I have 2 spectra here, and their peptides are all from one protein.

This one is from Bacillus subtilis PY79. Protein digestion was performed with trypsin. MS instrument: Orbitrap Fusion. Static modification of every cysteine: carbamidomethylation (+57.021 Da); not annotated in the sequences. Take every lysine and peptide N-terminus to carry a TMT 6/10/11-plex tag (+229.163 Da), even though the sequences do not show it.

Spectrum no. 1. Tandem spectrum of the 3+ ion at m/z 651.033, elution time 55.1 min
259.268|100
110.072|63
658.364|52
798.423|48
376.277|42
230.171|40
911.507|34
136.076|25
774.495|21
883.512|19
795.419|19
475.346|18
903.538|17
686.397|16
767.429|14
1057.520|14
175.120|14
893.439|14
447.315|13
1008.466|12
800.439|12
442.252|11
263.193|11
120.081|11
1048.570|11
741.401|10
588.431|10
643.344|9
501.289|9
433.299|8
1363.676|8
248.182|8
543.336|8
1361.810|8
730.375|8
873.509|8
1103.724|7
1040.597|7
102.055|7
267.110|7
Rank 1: PDIGEGIHEGEIVK, probability 99%
What each peak is: imm(E) = 102.06, imm(H) = 110.07, tag ion = 230.17, y_1 = 376.28, b_2 = 442.25, y_2 = 475.35, y_3 = 588.43, b_5 = 741.40, y_5 = 774.50, b_6 = 798.42, a_7 = 883.51, y_6 = 903.54, b_7 = 911.51, y_7 = 1040.60, b_8 = 1048.57, b_11 = 1363.68

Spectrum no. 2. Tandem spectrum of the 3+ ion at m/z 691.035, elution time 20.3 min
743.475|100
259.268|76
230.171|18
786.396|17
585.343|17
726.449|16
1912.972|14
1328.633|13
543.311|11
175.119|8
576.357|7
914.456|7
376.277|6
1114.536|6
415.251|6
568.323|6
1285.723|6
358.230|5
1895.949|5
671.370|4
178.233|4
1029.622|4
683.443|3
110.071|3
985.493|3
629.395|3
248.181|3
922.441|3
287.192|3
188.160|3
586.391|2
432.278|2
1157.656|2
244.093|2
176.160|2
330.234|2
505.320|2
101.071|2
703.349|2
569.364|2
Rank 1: GAGQQDQAEVDPNKR, probability 99%
What each peak is: imm(Q) = 101.07, y_1 = 175.12, tag ion = 230.17, int QD = 244.09, b_1 = 287.19, a_2 = 330.23, b_2 = 358.23, b_3 = 415.25, b_4 = 543.31, int PNK = 569.36, y_3-NH3 = 629.40, b_5 = 671.37, y_4-NH3 = 726.45, y_4 = 743.48, b_6 = 786.40, b_7 = 914.46, b_8 = 985.49, b_9 = 1114.54, y_8 = 1157.66, b_11 = 1328.63

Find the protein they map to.
Dihydrolipoyllysine-residue acetyltransferase component of pyruvate dehydrogenase complex (pdhC, P21883).

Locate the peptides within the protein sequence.
PDIGEGIHEGEIVK (8-21), GAGQQDQAEVDPNKR (125-139).

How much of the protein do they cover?
The coverage comes to 29 of 442 residues, or 7%.